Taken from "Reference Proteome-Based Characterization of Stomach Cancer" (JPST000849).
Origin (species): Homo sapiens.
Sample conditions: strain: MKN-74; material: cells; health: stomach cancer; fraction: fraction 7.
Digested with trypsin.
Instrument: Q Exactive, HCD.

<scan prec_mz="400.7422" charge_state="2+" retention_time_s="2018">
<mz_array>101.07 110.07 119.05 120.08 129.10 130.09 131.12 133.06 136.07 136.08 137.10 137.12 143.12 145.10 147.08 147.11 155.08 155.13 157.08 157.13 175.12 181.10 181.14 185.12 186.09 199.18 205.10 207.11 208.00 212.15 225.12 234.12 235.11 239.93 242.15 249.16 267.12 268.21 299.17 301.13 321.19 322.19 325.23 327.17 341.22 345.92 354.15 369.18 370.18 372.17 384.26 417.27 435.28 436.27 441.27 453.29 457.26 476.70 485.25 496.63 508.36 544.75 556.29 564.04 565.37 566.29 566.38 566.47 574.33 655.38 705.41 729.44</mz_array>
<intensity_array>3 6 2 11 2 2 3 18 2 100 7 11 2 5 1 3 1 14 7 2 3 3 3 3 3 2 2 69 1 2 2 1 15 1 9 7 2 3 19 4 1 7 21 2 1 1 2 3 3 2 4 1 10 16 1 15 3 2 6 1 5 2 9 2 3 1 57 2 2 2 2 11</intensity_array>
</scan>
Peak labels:
155.13  y1
268.21  y2
325.23  y3
453.29  y4
566.38  y5
729.44  y6
235.11  b2
137.12  y1-H2O
435.28  y4-H2O
436.27  y4-NH3
207.11  a2
186.09  internal QG
242.15  internal IQ
299.17  internal IQG
101.07  immonium Q
136.08  immonium Y
First choice: AYIQGLK[Label:13C(6)15N(2)]
Conf.: 99%
Monoisotopic mass: 799.4683 Da | Error: +1.9 ppm | Share of listed intensity explained: 67% | Bonds covered: 6 of 6 | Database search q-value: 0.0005 | Source protein: All-trans-retinol 13,14-reductase (RETSAT, Q6NUM9) | Protein positions: 175-181 | Organism: Homo sapiens | Neutral mass: 799.470 Da | Order not shown by the fragments: none